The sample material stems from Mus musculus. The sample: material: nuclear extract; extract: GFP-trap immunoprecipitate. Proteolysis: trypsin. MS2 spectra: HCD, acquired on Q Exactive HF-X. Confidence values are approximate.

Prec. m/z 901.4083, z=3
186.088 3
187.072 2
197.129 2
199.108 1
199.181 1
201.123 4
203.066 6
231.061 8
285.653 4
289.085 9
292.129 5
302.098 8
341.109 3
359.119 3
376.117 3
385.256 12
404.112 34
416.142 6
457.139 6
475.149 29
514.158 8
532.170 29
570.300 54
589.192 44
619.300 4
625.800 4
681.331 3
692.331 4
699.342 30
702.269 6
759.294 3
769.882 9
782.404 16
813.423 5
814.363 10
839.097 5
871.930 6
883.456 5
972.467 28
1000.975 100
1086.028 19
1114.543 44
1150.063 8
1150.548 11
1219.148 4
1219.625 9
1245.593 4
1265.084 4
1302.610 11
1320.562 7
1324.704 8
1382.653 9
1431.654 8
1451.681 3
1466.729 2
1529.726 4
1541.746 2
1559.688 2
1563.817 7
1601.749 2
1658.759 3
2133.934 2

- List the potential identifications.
  1. (+42.01)-MDDAGGLGGSGGFRPGVDSLDEPPNSR (0.99)

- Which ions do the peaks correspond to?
  570.300 y(5) | 285.653 y(5)^2 | 699.342 y(6) | 814.363 y(7) | 1382.653 y(13) | 769.882 y(14)^2 | 871.930 y(16)^2 | 972.467 y(19)^2 | 1000.975 y(20)^2 | 1086.028 y(22)^2 | 1114.543 y(23)^2 | 1150.063 y(24)^2 | 1265.084 y(26)^2 | 289.085 b(2) | 404.112 b(3) | 475.149 b(4) | 532.170 b(5) | 589.192 b(6) | 759.294 b(8) | 1320.562 b(14) | 681.331 y(6)-18 | 457.139 b(4)-18 | 514.158 b(5)-18 | 376.117 a(3) | 186.088 AGG internal | 187.072 DA internal | 201.123 SL internal | 203.066 DS internal | 231.061 DD internal | 302.098 DDA internal | 359.119 DDAG internal